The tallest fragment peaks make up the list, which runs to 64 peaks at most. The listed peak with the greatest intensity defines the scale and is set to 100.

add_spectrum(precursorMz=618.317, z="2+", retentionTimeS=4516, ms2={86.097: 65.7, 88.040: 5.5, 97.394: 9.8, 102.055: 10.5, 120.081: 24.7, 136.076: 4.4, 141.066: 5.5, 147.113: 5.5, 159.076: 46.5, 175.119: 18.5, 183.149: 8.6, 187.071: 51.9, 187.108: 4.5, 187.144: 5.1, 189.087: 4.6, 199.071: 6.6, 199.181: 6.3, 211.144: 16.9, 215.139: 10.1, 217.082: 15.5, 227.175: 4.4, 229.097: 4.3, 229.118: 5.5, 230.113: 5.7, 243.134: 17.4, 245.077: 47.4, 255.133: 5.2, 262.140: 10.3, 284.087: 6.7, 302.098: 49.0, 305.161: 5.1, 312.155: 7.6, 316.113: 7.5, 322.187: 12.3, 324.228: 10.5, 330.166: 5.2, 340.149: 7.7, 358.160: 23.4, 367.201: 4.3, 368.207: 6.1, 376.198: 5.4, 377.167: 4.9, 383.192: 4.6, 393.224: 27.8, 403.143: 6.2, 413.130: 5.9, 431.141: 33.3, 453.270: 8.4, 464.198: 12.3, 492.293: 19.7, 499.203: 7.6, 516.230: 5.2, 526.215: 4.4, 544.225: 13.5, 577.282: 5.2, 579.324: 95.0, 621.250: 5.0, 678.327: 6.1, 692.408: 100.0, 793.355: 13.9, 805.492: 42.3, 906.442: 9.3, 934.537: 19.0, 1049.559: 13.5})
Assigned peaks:
- imm L/I, 86.10
- a1, 88.04
- imm E, 102.06
- imm F, 120.08
- a2, 159.08
- y1, 175.12
- b2, 187.07
- int(SV), 187.11
- int(LL-CO), 199.18
- int(EL-CO), 215.14
- int(DE-CO), 217.08
- int(LL), 227.18
- int(EL), 243.13
- int(DE), 245.08
- b3-H2O, 284.09
- b3, 302.10
- y2-NH3, 305.16
- int(ADE), 316.11
- y2, 322.19
- int(DEL-H2O), 340.15
- int(DEL), 358.16
- y3-NH3, 376.20
- y3, 393.22
- a4, 403.14
- b4-H2O, 413.13
- b4, 431.14
- y4, 492.29
- a5, 516.23
- b5-H2O, 526.22
- b5, 544.23
- y5, 579.32
- y6, 692.41
- y7, 805.49
- y8, 934.54
- y9, 1049.56
Rank 1: DADELLSVAFR, confident, 99%
Chemical formula: C54H86N14O19; Theoretical neutral mass: 1234.6194 Da; Explained intensity: 80%; Bonds covered: 9 of 10; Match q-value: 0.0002; Precursor neutral mass: 1234.619 Da; Stretches of unproven order: D1-A2
Likely co-fragmented peptide: EAFDSAISELDTLSDDK, charge 3, m/z 619.29; its peaks: y1 147.11, y2 262.14, y3 377.17, y4 464.20, y5 577.28, b6 621.25, y6 678.33, y7 793.36, y8 906.44

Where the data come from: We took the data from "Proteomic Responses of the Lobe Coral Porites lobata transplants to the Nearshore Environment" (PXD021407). organism=Porites lobata. Sample conditions: material: coral fragment; extract: host S9 post-mitochondrial protein fraction, tryptic digest. Proteolytic enzyme: trypsin. Run on Q Exactive, fragmented with HCD.